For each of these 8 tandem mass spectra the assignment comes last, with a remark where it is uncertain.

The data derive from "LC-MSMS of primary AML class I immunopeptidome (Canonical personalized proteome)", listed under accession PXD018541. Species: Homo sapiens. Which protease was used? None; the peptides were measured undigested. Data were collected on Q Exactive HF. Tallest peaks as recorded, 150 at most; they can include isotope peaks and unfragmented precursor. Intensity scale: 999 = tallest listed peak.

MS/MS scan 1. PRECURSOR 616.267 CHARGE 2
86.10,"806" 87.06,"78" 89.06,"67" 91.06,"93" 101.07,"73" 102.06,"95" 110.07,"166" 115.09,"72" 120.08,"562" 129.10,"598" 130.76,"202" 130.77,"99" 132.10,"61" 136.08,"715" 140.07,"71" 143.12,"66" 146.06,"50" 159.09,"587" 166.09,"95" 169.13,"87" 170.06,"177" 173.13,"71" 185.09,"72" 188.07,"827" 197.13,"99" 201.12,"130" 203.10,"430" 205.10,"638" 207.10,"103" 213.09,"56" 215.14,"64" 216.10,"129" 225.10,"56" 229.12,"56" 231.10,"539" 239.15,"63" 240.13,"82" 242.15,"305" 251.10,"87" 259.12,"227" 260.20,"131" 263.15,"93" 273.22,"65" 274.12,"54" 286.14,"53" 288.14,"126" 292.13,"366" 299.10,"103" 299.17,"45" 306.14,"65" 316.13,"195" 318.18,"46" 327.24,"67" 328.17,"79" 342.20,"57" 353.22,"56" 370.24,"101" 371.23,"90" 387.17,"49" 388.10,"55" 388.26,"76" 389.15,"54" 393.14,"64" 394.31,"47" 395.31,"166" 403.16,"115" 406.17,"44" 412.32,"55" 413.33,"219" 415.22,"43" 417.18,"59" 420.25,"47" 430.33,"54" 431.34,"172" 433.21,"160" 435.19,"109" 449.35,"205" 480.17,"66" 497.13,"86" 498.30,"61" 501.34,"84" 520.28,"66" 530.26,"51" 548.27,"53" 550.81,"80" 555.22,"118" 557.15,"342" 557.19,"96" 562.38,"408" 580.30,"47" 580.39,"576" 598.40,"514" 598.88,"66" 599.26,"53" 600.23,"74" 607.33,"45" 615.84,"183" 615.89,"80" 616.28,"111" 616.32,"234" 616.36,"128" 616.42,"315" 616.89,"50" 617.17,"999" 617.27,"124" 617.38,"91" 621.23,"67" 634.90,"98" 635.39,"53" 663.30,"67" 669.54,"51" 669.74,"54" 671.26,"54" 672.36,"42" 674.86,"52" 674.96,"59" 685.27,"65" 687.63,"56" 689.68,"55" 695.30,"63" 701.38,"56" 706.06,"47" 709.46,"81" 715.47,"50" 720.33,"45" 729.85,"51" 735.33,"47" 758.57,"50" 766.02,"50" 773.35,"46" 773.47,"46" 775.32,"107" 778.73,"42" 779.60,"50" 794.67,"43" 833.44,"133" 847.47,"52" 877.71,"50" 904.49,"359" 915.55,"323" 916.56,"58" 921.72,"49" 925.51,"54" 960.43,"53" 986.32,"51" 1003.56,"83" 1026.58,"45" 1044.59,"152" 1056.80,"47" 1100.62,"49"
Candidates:
  TEFGIDYNSW	99%
Calculated mass: 1230.5193 Da
Species: Homo sapiens
Assigned peaks:
- imm(L/I), 86.10
- imm(N), 87.06
- imm(E), 102.06
- imm(F), 120.08
- imm(Y), 136.08
- imm(W), 159.09
- a2+, 203.10
- y1+, 205.10
- b2-H2O+, 213.09
- b2+, 231.10
- y2-H2O+, 274.12
- internal GID, 286.14
- y2+, 292.13
- internal FGI, 318.18
- y3-NH3+, 389.15
- internal DYN, 393.14
- y3+, 406.17
- b4-H2O+, 417.18
- internal FGID, 433.21
- b4+, 435.19
- internal DYNS, 480.17
- a5+, 520.28
- b5-H2O+, 530.26
- b5+, 548.27
- b6+, 663.30

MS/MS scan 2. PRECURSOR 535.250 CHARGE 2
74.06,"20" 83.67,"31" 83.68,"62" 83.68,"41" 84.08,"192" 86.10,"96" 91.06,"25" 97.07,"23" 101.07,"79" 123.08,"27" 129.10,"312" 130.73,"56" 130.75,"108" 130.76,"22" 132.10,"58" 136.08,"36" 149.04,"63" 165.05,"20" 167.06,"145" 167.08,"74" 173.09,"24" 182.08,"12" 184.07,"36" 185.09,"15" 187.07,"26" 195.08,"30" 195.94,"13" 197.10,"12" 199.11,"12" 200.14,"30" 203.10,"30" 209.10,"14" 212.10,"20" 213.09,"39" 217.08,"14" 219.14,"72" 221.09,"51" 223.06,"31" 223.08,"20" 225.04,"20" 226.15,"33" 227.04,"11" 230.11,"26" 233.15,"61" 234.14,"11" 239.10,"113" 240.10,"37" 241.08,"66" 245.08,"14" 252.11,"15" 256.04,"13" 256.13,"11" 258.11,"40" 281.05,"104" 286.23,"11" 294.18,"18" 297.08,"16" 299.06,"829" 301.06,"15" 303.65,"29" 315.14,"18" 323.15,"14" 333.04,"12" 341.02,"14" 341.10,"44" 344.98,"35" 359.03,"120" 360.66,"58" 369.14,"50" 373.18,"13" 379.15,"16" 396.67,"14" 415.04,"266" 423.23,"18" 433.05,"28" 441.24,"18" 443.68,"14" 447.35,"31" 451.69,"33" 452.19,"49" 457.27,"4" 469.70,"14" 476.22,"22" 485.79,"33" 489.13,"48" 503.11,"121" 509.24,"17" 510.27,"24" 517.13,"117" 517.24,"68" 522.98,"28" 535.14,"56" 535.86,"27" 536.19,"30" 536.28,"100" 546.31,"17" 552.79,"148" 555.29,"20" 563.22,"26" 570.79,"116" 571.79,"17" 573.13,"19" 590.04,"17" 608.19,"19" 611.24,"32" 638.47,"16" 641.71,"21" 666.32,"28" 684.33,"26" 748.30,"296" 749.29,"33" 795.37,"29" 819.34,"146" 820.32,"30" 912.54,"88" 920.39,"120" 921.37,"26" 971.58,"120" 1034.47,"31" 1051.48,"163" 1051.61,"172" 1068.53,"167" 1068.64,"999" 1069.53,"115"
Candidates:
  QEQENHATL	99%
Calculated mass: 1068.4836 Da
Species: Homo sapiens
Assigned peaks:
- imm(T), 74.06
- imm(L/I), 86.10
- a1+, 101.07
- y1+, 132.10
- a2+, 230.11
- y2+, 233.15
- b2-NH3+, 241.08
- b2+, 258.11
- b3-NH3+, 369.14
- y4-H2O+, 423.23
- y4+, 441.24
- b8++, 469.70
- y5+, 555.29
- b5-H2O+, 611.24
- y6-H2O+, 666.32
- y6+, 684.33
- b6-H2O+, 748.30
- b6-NH3+, 749.29
- y7-NH3+, 795.37
- b7-H2O+, 819.34
- b7-NH3+, 820.32
- b8-H2O+, 920.39
- b8-NH3+, 921.37

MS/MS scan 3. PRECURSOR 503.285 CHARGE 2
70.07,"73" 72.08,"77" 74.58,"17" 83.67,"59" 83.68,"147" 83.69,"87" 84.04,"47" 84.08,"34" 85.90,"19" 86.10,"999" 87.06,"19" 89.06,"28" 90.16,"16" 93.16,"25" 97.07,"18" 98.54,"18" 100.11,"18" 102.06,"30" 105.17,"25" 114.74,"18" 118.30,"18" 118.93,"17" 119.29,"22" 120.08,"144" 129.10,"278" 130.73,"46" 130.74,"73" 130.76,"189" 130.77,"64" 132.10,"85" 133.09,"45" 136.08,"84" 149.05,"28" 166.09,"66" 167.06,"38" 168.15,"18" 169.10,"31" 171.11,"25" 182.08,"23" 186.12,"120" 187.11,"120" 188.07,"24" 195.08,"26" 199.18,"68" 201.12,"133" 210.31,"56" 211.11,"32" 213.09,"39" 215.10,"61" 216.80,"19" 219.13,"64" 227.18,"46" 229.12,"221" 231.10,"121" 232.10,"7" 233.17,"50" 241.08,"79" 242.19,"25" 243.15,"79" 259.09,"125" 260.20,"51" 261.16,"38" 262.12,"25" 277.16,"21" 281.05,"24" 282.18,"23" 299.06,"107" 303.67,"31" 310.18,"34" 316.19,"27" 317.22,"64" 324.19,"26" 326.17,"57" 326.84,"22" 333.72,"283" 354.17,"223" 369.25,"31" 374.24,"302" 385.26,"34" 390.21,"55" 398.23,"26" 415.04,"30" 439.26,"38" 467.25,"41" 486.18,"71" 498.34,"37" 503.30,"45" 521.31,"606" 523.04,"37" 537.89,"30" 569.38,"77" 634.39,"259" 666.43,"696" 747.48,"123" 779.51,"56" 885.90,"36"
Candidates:
  EELLFGGKL	99%
Calculated mass: 1004.5542 Da
Species: Homo sapiens
Assigned peaks:
- imm(E-H2O), 84.04
- imm(K-NH3), 84.08
- imm(L/I), 86.10
- a1+, 102.06
- imm(F), 120.08
- y1+, 132.10
- internal GK, 186.12
- internal LL-CO, 199.18
- internal LL, 227.18
- a2+, 231.10
- a2+ isotope, 232.10
- b2-H2O+, 241.08
- y2-H2O+, 242.19
- internal GGK, 243.15
- b2+, 259.09
- y2+, 260.20
- y5++, 261.16
- internal FGG, 262.12
- y3+, 317.22
- b3-H2O+, 354.17
- y4+, 374.24
- internal FGGK, 390.21
- b4-H2O+, 467.25
- y5+, 521.31
- y6+, 634.39
- y7+, 747.48

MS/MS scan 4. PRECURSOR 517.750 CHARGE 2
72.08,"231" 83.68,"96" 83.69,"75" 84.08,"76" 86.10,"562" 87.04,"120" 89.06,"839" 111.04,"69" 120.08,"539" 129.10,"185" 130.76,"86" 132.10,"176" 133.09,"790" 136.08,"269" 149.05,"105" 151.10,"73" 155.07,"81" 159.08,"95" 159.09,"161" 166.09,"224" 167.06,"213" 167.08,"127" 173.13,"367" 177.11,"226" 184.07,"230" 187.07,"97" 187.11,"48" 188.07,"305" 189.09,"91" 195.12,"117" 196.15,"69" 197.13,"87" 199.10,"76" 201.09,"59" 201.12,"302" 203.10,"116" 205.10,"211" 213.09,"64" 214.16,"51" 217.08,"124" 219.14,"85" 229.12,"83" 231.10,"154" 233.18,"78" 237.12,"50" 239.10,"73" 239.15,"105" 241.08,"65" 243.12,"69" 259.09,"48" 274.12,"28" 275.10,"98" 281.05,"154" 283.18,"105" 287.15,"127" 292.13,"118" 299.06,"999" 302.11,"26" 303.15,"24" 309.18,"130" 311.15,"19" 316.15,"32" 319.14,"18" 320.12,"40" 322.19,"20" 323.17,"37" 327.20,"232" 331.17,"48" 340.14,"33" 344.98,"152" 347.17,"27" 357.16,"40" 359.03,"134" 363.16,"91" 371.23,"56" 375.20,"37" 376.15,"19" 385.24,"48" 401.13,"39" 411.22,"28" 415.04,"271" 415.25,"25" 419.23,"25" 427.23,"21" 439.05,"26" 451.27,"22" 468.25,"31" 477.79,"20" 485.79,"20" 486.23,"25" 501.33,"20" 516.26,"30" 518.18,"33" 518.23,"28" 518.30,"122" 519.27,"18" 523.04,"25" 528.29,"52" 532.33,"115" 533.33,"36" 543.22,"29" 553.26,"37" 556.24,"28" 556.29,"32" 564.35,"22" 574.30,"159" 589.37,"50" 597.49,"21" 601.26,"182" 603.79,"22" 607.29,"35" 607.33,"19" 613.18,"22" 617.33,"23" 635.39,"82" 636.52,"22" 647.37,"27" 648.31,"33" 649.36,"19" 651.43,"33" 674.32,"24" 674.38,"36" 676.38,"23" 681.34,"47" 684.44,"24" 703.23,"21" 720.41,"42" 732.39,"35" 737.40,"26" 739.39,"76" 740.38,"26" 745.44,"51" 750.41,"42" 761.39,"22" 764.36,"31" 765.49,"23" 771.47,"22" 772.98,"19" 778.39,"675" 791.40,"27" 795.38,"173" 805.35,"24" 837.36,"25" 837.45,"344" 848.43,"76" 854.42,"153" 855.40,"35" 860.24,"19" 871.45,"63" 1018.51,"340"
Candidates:
  GESDNPLRF	25%
  anything else	75%
Assigned peaks:
- imm(L/I), 86.10
- imm(F), 120.08
- a2+, 159.08
- y1+, 166.09
- b2+, 187.07
- y2+, 322.19
- y4+, 532.33
- y4+ isotope, 533.33
- y6+, 761.39
- y7+, 848.43

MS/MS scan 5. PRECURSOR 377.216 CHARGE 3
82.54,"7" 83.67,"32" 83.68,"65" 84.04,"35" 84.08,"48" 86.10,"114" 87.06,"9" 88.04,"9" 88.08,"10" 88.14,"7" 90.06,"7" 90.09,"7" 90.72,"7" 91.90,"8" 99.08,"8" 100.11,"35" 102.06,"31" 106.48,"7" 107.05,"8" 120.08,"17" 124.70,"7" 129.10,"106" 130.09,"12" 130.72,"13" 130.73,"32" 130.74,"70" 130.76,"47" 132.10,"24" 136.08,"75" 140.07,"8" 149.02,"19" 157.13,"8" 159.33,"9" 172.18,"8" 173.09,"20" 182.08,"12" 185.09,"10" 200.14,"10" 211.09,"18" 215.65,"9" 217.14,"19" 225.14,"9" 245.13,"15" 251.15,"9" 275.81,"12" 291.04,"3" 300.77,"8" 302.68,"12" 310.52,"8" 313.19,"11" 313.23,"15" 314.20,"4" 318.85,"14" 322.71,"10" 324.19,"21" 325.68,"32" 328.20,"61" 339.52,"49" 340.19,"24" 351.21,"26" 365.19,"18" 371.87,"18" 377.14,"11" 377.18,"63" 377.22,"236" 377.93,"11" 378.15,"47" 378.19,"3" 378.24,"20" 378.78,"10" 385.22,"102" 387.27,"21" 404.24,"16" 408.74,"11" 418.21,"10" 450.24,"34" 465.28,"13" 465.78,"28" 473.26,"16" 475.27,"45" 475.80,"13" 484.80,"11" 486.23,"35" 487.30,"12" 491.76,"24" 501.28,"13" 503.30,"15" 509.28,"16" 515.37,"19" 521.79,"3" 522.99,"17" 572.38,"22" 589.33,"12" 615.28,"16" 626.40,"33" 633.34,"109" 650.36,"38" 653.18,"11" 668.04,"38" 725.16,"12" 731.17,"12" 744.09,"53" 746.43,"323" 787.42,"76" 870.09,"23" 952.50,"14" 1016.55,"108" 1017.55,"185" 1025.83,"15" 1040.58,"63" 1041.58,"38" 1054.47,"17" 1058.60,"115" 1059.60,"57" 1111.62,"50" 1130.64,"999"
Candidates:
  AEREEKRVL	90%
Calculated mass: 1128.6251 Da
Species: Homo sapiens
Assigned peaks:
- imm(E-H2O), 84.04
- imm(K-NH3), 84.08
- imm(L/I), 86.10
- imm(E), 102.06
- y1+, 132.10
- a2+, 173.09
- y7+++, 310.52
- y5++, 322.71
- precursor+++, 377.22
- y3+, 387.27
- b7++, 450.24
- y7++, 465.28
- b4+, 486.23
- y4+, 515.37
- b5+, 615.28
- y5-H2O+, 626.40
- y8-H2O+, 1040.58
- y8-H2O+ isotope, 1041.58
- y8+, 1058.60
- y8+ isotope, 1059.60

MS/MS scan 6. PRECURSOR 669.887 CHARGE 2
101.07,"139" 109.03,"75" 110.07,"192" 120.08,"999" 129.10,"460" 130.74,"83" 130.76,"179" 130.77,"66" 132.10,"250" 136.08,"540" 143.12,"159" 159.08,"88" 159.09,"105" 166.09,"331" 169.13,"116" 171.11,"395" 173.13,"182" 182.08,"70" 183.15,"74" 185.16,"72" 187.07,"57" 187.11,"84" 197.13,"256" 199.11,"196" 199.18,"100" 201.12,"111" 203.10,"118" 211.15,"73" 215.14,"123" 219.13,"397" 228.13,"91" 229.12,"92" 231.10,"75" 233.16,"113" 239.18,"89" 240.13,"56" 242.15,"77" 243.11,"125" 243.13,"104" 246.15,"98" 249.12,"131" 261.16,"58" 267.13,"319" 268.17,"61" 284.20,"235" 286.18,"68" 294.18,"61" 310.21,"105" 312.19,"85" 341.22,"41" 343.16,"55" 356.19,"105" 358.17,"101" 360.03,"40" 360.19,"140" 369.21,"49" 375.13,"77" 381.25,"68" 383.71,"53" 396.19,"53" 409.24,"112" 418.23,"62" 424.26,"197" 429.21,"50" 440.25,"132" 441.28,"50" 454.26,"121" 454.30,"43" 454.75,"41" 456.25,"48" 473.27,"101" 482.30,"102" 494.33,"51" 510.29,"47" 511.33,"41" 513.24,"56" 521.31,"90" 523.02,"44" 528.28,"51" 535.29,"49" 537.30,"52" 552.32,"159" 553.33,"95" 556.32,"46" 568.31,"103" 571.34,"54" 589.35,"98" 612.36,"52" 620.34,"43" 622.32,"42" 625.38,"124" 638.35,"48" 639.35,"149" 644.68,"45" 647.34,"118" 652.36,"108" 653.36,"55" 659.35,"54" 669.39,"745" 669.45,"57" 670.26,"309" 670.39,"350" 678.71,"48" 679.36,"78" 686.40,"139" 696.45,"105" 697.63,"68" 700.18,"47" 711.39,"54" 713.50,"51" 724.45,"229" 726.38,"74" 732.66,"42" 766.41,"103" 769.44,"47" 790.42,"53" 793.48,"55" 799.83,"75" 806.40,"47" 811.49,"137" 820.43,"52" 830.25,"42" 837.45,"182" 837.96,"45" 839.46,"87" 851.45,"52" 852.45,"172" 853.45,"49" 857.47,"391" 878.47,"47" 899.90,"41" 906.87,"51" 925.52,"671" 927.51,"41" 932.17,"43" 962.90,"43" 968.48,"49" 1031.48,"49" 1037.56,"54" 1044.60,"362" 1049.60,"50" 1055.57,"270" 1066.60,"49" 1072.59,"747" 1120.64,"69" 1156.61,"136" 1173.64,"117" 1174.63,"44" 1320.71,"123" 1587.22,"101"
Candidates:
  GLLPTPITQQASL	99%
Calculated mass: 1337.7555 Da
Species: Homo sapiens
Assigned peaks:
- imm(Q), 101.07
- y1+, 132.10
- a2+, 143.12
- b2+, 171.11
- y2-H2O+, 201.12
- y2+, 219.13
- b3+, 284.20
- b4+, 381.25
- y4+, 418.23
- a5+, 454.30
- b5+, 482.30
- y5-H2O+, 528.28
- y6+, 647.34
- b8+, 793.48
- y8-H2O+, 839.46
- y8+, 857.47
- y10-H2O+, 1037.56
- b10+, 1049.60
- y10+, 1055.57
- b11+, 1120.64

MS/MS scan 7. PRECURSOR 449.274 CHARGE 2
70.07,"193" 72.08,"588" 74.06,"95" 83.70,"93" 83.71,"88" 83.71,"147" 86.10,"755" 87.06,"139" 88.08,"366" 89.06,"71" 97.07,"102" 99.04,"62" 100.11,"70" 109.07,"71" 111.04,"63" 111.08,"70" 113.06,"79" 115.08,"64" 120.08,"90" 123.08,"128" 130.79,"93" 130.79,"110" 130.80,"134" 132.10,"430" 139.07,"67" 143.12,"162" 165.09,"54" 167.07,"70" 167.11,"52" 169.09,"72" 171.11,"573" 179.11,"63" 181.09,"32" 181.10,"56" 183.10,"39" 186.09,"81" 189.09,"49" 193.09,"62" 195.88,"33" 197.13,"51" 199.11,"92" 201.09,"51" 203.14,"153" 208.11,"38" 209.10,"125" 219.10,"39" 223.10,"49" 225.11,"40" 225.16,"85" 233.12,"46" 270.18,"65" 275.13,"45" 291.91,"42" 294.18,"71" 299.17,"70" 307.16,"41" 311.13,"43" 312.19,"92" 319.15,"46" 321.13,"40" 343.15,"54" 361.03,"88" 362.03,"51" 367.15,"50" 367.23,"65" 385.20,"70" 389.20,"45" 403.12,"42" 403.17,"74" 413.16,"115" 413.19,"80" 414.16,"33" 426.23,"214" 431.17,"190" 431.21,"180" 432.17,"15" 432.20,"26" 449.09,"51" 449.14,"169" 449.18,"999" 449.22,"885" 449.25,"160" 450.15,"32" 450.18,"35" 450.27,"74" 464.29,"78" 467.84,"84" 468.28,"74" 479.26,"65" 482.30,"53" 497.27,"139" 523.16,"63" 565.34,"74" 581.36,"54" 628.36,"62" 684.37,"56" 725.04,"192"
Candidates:
  VAVPTLNAL	99%
Calculated mass: 896.5331 Da
Species: Homo sapiens
Assigned peaks:
- imm(P), 70.07
- imm(V), 72.08
- imm(T), 74.06
- imm(L/I), 86.10
- imm(N), 87.06
- y1+, 132.10
- a2+, 143.12
- b2+, 171.11
- y2+, 203.14
- b3+, 270.18
- internal PTL-H2O, 294.18
- y3-H2O+, 299.17
- internal PTL, 312.19
- b4+, 367.23
- internal PTLN, 426.23
- b5+, 468.28
- internal PTLNA, 497.27
- b6+, 581.36
- y6+, 628.36

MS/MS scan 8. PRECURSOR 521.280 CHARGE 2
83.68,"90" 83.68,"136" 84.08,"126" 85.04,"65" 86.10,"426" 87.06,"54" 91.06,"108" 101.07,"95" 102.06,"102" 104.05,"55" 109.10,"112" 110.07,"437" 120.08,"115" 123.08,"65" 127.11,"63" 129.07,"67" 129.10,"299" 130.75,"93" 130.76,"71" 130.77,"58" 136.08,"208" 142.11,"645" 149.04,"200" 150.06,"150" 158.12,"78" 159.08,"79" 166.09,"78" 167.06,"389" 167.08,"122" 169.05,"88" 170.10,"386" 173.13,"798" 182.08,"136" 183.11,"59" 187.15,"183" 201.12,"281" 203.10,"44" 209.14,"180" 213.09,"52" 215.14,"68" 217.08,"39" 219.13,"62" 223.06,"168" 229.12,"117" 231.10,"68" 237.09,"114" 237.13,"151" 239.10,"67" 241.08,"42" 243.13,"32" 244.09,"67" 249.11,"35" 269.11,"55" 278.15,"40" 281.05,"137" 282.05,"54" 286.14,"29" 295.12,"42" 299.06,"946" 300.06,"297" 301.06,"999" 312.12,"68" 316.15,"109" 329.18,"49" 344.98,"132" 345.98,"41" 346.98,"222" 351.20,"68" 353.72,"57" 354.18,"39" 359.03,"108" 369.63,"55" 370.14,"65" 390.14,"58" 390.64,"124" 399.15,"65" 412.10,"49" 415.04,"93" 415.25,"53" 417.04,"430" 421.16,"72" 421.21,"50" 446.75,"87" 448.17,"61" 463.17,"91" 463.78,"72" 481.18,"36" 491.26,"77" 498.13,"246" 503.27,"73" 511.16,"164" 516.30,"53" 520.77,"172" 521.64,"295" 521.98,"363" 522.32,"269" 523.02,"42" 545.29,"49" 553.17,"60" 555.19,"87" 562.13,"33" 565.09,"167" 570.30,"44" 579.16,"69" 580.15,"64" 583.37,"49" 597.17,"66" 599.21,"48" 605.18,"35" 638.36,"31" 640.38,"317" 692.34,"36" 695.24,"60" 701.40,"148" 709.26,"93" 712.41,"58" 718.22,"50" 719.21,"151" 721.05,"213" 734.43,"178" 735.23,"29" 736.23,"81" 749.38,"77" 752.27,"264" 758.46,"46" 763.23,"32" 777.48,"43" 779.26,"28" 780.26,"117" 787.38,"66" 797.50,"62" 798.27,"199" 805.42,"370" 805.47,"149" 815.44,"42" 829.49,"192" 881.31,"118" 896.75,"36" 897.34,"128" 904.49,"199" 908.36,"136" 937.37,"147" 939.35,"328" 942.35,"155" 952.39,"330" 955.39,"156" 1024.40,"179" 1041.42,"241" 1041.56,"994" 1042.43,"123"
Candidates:
  HVIREVASM	90%
Calculated mass: 1040.5437 Da
Species: Homo sapiens
Assigned peaks:
- imm(L/I), 86.10
- imm(E), 102.06
- imm(M), 104.05
- imm(H), 110.07
- y1+, 150.06
- a2+, 209.14
- y2+, 237.09
- b2+, 237.13
- b8++, 446.75
- y6+, 692.34
- b6+, 734.43
- a7+, 777.48
- y7+, 805.42
- b7+, 805.47
- y8+, 904.49
- precursor+, 1041.56